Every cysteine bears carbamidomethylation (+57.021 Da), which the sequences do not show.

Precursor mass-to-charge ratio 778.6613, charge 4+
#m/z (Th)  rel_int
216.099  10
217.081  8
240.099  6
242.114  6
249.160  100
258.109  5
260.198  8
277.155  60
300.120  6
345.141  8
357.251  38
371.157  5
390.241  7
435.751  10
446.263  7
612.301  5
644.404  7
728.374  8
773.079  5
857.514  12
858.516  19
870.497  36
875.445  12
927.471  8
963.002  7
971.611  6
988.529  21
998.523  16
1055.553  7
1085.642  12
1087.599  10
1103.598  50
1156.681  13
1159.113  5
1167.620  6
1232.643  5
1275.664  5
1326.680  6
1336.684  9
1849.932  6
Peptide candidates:
#1 YLIATSEQPIAAFHRDEWLPESSLPIK (confidence 90%)
Mods: none
Calculated monoisotopic mass: 3110.6077 Da
Precursor mass error: +2.7 ppm
Share of listed intensity explained: 66%
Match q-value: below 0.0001
Order taken from the database: Y1-L2, A4-T5, S6-E7, P9-I10, A12-L19, P20-E21, S22-L24, I26-K27
Assigned peaks:
217.081 internal-SE
240.099 internal-EQ-H2O
249.160 a2
258.109 internal-EQ
260.198 y2
277.155 b2
345.141 internal-SEQ
357.251 y3
390.241 b3
435.751 y8++
644.404 y6
870.497 y8
963.002 y16++
998.523 y17++
1103.598 y19++
1159.113 y20-NH3++
1167.620 y20++
1275.664 y22++
Likely interfering peptide: LDNQVLFYIYNR, 2+, precursor 779.42. Ions: y5 728.374, y6 875.445, y7 988.529, y8 1087.599

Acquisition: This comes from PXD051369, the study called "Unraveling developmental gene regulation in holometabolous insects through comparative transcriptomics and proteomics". Species of origin: Bombyx mori. Sample details: material: whole animal; time: pupa, day 3 post-pupation; stage: pupa. Enzyme used for proteolysis: trypsin. Instrument: Orbitrap Exploris 480; fragmentation: HCD.